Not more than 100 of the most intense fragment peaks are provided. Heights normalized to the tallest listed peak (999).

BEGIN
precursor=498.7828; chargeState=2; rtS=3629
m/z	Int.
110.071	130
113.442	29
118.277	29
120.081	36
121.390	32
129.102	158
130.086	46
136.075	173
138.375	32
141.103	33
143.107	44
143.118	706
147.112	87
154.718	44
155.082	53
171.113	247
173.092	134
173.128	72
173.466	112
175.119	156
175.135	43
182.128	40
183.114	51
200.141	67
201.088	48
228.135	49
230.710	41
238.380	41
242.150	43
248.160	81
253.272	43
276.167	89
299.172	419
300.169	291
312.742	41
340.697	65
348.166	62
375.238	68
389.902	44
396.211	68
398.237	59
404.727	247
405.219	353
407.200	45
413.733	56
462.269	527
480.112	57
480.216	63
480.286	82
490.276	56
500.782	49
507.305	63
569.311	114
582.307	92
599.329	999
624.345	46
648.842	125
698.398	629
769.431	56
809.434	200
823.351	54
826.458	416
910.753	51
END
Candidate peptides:
  GIQVHSVTR 0.99
Formula: C42H73N15O13; Calculated monoisotopic mass: 995.5512 Da; Error: -0.2 ppm; Bonds covered: 7 of 8; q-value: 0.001; From protein: Probable ATP-dependent RNA helicase DDX27 (DDX27, Q96GQ7); Protein positions: 271-279; Species: Homo sapiens
Ion assignments: 110.071: immonium H, 143.118: a2+, 171.113: b2+, 175.119: y1+, 200.141: int QV-CO, 228.135: int QV, 242.150: int IQ, 276.167: y2+, 299.172: b3+, 300.169: y5++, 340.697: y6-H2O++, 375.238: y3+, 398.237: b4+, 404.727: y7-H2O++, 405.219: y7-NH3++, 413.733: y7++, 462.269: y4+, 490.276: prec-NH3++, 582.307: y5-NH3+, 599.329: y5+, 698.398: y6+, 809.434: y7-NH3+, 826.458: y7+

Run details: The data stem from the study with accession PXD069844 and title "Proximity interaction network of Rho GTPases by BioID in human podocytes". Taxon: Homo sapiens. Sample details: material: immortalized podocytes, streptavidin pulldown. Protease used: trypsin. The spectra were recorded on Orbitrap Fusion.